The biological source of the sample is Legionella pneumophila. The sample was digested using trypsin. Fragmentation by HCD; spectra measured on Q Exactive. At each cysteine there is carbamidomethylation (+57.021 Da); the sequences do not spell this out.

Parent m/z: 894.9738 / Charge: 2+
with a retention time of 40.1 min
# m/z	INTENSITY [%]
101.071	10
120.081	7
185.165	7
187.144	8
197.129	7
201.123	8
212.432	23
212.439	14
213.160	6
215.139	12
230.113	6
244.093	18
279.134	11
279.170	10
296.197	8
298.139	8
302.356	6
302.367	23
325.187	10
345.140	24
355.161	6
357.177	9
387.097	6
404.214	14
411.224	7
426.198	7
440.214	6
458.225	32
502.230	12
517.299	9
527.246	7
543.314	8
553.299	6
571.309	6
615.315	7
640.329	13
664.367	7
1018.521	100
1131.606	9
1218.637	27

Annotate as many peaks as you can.
404.214,y4
517.299,y5
664.367,y6
1018.521,y9
1131.606,y10
1218.637,y11
215.139,b2
458.225,b4
571.309,b5
201.123,y2-NH3
197.129,b2-H2O
325.187,b3-H2O
440.214,b4-H2O
553.299,b5-H2O
640.329,b6-H2O
187.144,a2
543.314,a5
230.113,int(TQ)
244.093,int(QD)
345.140,int(TQD)
355.161,int(PQE)
357.177,int(QDI)
502.230,int(PQEF)
615.315,int(PQEFI)
101.071,immonium Q
120.081,immonium F

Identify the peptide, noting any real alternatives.
1. LTQDISIPQEFIGEAK (confidence 0.99)

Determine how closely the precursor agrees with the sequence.
+1.4 ppm, based on a calculated m/z of 894.9725.

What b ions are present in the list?
b2, b4 and b5.

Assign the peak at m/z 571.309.
Identity of m/z 571.309: b5 - the first 5 residues (LTQDI), charge 1+.

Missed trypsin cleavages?
No, none.